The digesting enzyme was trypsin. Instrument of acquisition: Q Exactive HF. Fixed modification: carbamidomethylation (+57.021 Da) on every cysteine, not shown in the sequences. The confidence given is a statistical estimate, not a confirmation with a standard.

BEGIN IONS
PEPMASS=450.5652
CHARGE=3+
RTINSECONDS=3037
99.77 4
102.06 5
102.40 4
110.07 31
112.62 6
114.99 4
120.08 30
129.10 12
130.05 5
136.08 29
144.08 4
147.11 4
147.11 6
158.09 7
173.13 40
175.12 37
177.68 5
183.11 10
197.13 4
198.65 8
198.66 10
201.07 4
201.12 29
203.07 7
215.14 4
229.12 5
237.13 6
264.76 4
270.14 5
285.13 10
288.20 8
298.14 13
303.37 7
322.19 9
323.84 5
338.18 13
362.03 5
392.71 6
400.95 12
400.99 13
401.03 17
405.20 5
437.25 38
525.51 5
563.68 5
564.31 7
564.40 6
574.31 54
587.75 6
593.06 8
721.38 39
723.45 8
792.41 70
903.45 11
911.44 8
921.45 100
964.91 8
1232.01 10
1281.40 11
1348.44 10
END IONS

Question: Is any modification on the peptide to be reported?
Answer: Negative.

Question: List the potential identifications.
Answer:
1. IDSLEAFHVYR: 99%

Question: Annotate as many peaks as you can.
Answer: immonium E 102.06, immonium H 110.07, immonium F 120.08, immonium Y 136.08, y1-NH3 158.09, y1 175.12, a2 201.12, internal-DS 203.07, b2 229.12, internal-HV 237.13, internal-FH 285.13, b3-H2O 298.14, y2 338.18, y3 437.25, y4 574.31, y5 721.38, y6 792.41, y7-H2O 903.45, y7 921.45